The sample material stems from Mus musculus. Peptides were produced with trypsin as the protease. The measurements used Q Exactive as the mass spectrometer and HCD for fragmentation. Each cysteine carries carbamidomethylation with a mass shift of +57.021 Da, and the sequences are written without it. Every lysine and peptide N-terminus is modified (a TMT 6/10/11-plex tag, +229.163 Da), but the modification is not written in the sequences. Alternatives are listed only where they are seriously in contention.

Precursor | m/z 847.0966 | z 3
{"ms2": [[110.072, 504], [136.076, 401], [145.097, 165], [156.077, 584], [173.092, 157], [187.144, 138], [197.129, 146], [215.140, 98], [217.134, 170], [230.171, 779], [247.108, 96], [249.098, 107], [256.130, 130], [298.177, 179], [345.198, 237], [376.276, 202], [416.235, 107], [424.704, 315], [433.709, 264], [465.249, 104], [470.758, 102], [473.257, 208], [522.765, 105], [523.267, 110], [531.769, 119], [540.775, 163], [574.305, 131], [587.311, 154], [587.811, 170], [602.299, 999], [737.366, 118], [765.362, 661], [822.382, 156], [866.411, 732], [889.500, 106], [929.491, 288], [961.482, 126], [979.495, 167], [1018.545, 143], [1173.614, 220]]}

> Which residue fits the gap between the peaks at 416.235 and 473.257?
The two peaks differ by 57.022; this matches glycine (G), residue mass 57.021.

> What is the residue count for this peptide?
The peptide is 19 residues long.

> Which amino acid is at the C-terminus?
That is histidine (H).

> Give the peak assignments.
110.072 [immonium H]; 136.076 [immonium Y]; 145.097 [TA-CO internal]; 156.077 [y1]; 173.092 [TA internal]; 187.144 [TI-CO internal]; 197.129 [TI-H2O internal]; 215.140 [TI internal]; 230.171 [cleaved tag]; 345.198 [b1]; 416.235 [b2]; 465.249 [y6++]; 473.257 [b3]; 574.305 [a4]; 587.311 [y8++]; 587.811 [y8++ iso1]; 602.299 [b4]; 737.366 [a5]; 765.362 [b5]; 866.411 [b6]; 889.500 [PFGTKE internal]; 929.491 [y6]; 961.482 [b7-H2O]; 979.495 [b7]; 1173.614 [y8]

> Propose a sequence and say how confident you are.
DAGEYTITATNPFGTKEEH 99%

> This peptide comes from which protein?
Titin (Ttn, A2ASS6), residues 22235 to 22253.

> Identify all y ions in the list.
y1, y6 and y8.

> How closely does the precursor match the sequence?
The calculated m/z comes out at 847.0954, for an error of +1.4 ppm.